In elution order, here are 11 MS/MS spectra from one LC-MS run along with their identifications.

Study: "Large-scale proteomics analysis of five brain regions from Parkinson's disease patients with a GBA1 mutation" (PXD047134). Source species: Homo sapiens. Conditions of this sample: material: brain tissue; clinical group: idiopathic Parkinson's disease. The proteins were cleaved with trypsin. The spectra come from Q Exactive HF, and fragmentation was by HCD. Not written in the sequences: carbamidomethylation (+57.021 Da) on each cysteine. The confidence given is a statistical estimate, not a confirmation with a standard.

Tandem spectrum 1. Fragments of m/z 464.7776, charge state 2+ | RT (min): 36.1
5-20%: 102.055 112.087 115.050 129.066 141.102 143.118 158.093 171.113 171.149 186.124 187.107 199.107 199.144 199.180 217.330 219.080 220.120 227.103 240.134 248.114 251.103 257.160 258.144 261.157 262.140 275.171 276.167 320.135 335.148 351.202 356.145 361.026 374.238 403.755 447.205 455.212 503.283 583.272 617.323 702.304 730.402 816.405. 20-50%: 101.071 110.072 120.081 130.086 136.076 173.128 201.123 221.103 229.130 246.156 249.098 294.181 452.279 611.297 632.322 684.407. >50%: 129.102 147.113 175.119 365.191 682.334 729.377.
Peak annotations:
147.113 → y1 +K
617.323 → y6
730.402 → y7 +I
199.144 → b2 +VV
129.102 → y1-H2O
130.086 → y1-NH3
186.124 → y2-H2O
187.107 → y2-NH3
171.149 → a2
101.071 → Q immonium
Suggested sequence: VVITQSPGK, 90%
Elemental formula: C41H73N11O13; Monoisotopic mass: 927.5389 Da; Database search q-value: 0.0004

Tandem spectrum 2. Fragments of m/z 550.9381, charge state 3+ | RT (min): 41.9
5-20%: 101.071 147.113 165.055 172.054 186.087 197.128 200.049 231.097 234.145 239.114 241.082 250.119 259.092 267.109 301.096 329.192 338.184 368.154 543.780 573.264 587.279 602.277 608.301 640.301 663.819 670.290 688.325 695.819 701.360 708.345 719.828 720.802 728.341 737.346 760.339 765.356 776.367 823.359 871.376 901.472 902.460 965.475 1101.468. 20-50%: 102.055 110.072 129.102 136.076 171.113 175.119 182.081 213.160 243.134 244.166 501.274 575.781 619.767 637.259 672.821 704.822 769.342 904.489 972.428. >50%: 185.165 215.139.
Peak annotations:
147.113 → y1 +K
244.166 → y2 +P
602.277 → y5 +EDN
871.376 → y8 +GPD
972.428 → y9 +T
1101.468 → y10 +E
619.767 → y11²⁺ +H
670.290 → y12²⁺ +T
719.828 → y13²⁺ +V
776.367 → y14²⁺ +L
213.160 → b2 +VL
129.102 → y1-H2O
185.165 → a2
338.184 → internal-VTH
368.154 → internal-THE
102.055 → E immonium
110.072 → H immonium
Suggested sequence: VLVTHETGPDEDNPK, 99%
Elemental formula: C70H111N19O27; Monoisotopic mass: 1649.7897 Da; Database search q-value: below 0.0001; From protein: Plexin-A4 (PLXNA4, Q9HCM2); Taxon: Homo sapiens

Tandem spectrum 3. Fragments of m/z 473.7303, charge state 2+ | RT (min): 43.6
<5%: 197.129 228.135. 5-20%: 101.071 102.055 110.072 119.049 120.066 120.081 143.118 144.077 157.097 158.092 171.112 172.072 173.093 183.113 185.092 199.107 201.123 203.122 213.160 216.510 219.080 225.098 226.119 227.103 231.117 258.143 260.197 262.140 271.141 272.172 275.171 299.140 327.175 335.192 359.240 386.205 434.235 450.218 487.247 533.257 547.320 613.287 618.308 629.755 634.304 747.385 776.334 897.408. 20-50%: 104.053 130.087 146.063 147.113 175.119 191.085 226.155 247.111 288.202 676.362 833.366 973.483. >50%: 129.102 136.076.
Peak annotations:
147.113 → y1 +K
335.192 → y3 +ST
450.218 → y4 +D
613.287 → y5 +Y
833.366 → y7 +GY
171.112 → b2 +IG
129.102 → y1-H2O
130.087 → y1-NH3
143.118 → a2
136.076 → Y immonium
Suggested sequence: IGYYDSTK, 99%
Elemental formula: C43H63N9O15; Monoisotopic mass: 945.4444 Da; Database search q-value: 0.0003; From protein: Gamma-aminobutyric acid type B receptor subunit 1 (GABBR1, Q9UBS5); Taxon: Homo sapiens
Probable second peptide in the scan: NGVELSATR (2+), giving b2 172.072, y1 175.119, b3 271.141, y4 434.235, y5 547.320, y6 676.362

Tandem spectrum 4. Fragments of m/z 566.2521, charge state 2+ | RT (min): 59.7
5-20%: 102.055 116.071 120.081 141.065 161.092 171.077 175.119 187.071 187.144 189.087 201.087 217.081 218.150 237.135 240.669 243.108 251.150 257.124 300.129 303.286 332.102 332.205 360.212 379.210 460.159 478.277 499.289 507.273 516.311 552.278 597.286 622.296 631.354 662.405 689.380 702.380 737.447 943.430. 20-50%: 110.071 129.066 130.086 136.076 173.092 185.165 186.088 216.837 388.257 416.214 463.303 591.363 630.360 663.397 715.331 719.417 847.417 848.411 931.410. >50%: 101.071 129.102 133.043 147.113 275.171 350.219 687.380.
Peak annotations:
175.119 → y1 +R
552.278 → y4 +TFE
931.410 → y7 +SEY
201.087 → b2 +AE
173.092 → a2
102.055 → E immonium
120.081 → F immonium
136.076 → Y immonium
Suggested sequence: AESEYTFER, 90%
Elemental formula: C49H70N12O19; Monoisotopic mass: 1130.4880 Da; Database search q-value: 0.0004; From protein: FERM, ARHGEF and pleckstrin domain-containing protein 1 (FARP1, Q9Y4F1); Taxon: Homo sapiens

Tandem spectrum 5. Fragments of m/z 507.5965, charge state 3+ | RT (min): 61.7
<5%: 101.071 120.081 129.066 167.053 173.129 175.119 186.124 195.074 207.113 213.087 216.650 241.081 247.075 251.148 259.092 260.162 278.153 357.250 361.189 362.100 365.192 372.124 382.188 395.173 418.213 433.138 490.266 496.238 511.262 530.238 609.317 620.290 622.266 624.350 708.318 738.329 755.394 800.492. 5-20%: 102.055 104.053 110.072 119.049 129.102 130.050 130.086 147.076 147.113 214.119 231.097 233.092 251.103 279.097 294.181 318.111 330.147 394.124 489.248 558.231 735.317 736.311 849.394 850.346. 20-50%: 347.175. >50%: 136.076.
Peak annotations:
147.113 → y1 +K
357.250 → y3 +PL
800.492 → y7
558.231 → b5
129.102 → y1-H2O
130.086 → y1-NH3
530.238 → a5
102.055 → E immonium
110.072 → H immonium
136.076 → Y immonium
Suggested sequence: HGEAYYSEVKPLK, 90%
Elemental formula: C70H105N17O21; Monoisotopic mass: 1519.7671 Da; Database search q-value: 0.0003; From protein: Serine/threonine-protein kinase PAK 5 (PAK5, Q9P286); Taxon: Homo sapiens

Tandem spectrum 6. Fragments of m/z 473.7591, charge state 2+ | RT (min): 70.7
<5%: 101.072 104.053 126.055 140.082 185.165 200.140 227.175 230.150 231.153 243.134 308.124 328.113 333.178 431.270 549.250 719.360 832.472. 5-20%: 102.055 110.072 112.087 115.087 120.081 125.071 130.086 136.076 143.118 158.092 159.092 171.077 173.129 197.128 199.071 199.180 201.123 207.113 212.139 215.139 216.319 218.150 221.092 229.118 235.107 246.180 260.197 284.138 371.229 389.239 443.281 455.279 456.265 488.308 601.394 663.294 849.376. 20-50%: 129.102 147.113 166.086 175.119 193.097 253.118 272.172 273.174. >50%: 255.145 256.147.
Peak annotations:
147.113 → y1 +K
260.197 → y2 +L
389.239 → y3 +E
488.308 → y4 +V
601.394 → y5 +I
129.102 → y1-H2O
130.086 → y1-NH3
371.229 → y3-H2O
199.071 → b2-H2O
328.113 → b3-H2O
102.055 → a1
Suggested sequence: ESEIVELK, 90%
Elemental formula: C41H71N9O16; Monoisotopic mass: 945.5019 Da; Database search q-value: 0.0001; From protein: Syntabulin (SYBU, Q9NX95); Taxon: Homo sapiens

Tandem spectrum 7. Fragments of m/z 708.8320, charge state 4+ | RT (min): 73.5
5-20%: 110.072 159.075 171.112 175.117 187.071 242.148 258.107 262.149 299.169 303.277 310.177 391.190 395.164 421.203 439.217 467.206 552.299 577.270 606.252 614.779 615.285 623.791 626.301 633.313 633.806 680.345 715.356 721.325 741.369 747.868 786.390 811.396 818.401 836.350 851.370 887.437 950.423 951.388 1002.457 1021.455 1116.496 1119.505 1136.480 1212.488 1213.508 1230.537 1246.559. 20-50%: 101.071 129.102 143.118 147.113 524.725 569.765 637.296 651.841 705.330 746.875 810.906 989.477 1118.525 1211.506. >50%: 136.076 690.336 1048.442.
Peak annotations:
175.117 → y1 +R
262.149 → y2 +S
391.190 → y3 +E
577.270 → y4 +W
705.330 → y5 +Q
818.401 → y6 +I
989.477 → y8 +GN
1118.525 → y9 +E
1246.559 → y10 +Q
623.791 → y10²⁺
615.285 → b16³⁺
614.779 → y10-H2O²⁺
1119.505 → b20-H2O²⁺
129.102 → a2
299.169 → internal-AVQ
101.071 → Q immonium
110.072 → H immonium
136.076 → Y immonium
Suggested sequence: GVAHQCYHGFMKAVQEGNIQWESR, 90%
Elemental formula: C123H182N38O36S2; Monoisotopic mass: 2831.3020 Da; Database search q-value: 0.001; From protein: F-box only protein 42 (FBXO42, Q6P3S6); Taxon: Homo sapiens
Probable second peptide in the scan: AGIPQHHPPMAQNLQYPDDSDDEKK (4+), giving y1 147.113, b3 242.148, y8 951.388, y9 1048.442, y10 1211.506

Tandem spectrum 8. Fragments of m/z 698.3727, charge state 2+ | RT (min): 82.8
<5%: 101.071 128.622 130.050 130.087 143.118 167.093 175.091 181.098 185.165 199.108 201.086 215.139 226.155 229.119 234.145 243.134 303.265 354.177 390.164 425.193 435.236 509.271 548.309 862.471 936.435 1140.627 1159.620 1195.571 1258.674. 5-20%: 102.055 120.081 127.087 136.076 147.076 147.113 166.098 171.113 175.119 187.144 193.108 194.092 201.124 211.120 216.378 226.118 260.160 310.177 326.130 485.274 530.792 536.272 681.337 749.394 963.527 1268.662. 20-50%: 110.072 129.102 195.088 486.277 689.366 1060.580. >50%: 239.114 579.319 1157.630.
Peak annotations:
175.119 → y1 +R
435.236 → y3 +PY
749.394 → y7
862.471 → y8 +I
963.527 → y9 +T
1060.580 → y10 +P
530.792 → y10²⁺
1157.630 → y11 +P
579.319 → y11²⁺
1258.674 → y12 +T
239.114 → b2 +HT
211.120 → a2
689.366 → precursor-H2O²⁺
143.118 → internal-IG-CO
171.113 → internal-IG
181.098 → internal-TP-H2O
187.144 → internal-TI-CO
199.108 → internal-TP
201.124 → internal-SL
215.139 → internal-TI
110.072 → H immonium
136.076 → Y immonium
Suggested sequence: HTPPTIGGSLPYR, 99%
Elemental formula: C63H98N18O18; Monoisotopic mass: 1394.7306 Da; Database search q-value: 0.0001; From protein: Abl interactor 2 (ABI2, Q9NYB9); Taxon: Homo sapiens

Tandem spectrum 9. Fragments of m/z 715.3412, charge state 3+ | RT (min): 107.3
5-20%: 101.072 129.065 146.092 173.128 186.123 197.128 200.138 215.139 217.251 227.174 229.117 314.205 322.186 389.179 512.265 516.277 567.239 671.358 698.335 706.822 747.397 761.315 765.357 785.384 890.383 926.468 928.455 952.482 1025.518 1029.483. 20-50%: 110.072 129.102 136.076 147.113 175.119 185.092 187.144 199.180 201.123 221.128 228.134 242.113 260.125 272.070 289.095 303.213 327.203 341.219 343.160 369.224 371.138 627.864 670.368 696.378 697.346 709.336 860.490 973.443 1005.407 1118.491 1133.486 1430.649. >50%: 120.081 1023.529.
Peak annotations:
175.119 → y1 +R
303.213 → y2 +K
670.368 → y5 +HTE
785.384 → y6 +D
973.443 → y8 +GM
1133.486 → y9 +C
567.239 → y9²⁺
1430.649 → y12 +PSL
765.357 → y13²⁺ +V
928.455 → y16²⁺ +VIN
289.095 → b2 +QC
516.277 → y4-NH3
706.822 → y12-H2O²⁺
272.070 → b2-NH3
371.138 → b3-NH3
101.072 → a1
709.336 → precursor-H2O³⁺
327.203 → internal-VIN
110.072 → H immonium
Suggested sequence: QCVINVPSLCGMDHTEKR, 99%
Elemental formula: C87H146N28O29S3; Monoisotopic mass: 2142.9973 Da; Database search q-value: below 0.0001; From protein: Protein kinase C alpha type (PRKCA, P17252); Taxon: Homo sapiens

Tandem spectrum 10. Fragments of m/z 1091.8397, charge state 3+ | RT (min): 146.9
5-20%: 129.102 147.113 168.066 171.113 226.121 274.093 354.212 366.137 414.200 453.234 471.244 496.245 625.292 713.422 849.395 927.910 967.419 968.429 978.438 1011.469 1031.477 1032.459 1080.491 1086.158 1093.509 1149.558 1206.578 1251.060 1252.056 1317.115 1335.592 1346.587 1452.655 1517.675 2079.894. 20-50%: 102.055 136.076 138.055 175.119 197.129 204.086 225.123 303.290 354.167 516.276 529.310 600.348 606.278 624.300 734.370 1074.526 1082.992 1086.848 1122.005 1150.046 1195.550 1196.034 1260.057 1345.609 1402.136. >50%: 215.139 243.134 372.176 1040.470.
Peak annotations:
147.113 → y1 +K
606.278 → y5
734.370 → y6 +K
849.395 → y7 +D
978.438 → y8 +E
1335.592 → y11 +EDL
927.910 → y15²⁺
1040.470 → y17²⁺ +PQ
1122.005 → y18²⁺ +Y
1260.057 → y20²⁺ +EF
1402.136 → y23²⁺ +NGI
243.134 → b2 +EL
372.176 → b3 +E
471.244 → b4 +V
129.102 → y1-H2O
1031.477 → y17-H2O²⁺
1251.060 → y20-H2O²⁺
225.123 → b2-H2O
354.167 → b3-H2O
453.234 → b4-H2O
624.300 → b6-H2O
1082.992 → b18-H2O²⁺
102.055 → a1
215.139 → a2
1086.158 → precursor-NH3³⁺
171.113 → internal-GI
226.121 → internal-PQ
354.212 → internal-PQK
414.200 → internal-NGIE
136.076 → Y immonium
Suggested sequence: ELEVNGIEFYPQKEFDEDLEDKTENDK, 99%
Elemental formula: C143H213N33O55; Monoisotopic mass: 3272.4885 Da; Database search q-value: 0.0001; From protein: Neuronal-specific septin-3 (SEPTIN3, Q9UH03); Taxon: Homo sapiens

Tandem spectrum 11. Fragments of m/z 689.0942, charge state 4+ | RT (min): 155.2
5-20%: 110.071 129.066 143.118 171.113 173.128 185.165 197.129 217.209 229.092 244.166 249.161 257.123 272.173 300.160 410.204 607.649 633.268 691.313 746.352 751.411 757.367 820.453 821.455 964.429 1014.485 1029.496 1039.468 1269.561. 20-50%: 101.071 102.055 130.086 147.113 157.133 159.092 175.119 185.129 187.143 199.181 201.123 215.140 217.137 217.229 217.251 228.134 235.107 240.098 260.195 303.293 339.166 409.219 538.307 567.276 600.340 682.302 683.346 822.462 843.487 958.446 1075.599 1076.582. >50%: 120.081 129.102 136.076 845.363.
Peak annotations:
147.113 → y1 +K
567.276 → y4 +YQE
682.302 → y5 +D
845.363 → y6 +Y
958.446 → y7 +L
1029.496 → y8 +A
257.123 → b2 +QQ
129.102 → y1-H2O
130.086 → y1-NH3
240.098 → b2-NH3
339.166 → b3-NH3
409.219 → b4-H2O
410.204 → b4-NH3
691.313 → b13-H2O²⁺
101.071 → a1
102.055 → E immonium
136.076 → Y immonium
Suggested sequence: QQVAPTDDETGKELVLALYDYQEK, 90%
Elemental formula: C121H189N29O44; Monoisotopic mass: 2752.3443 Da; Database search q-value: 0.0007; From protein: Spectrin alpha chain, non-erythrocytic 1 (SPTAN1, Q13813); Taxon: Homo sapiens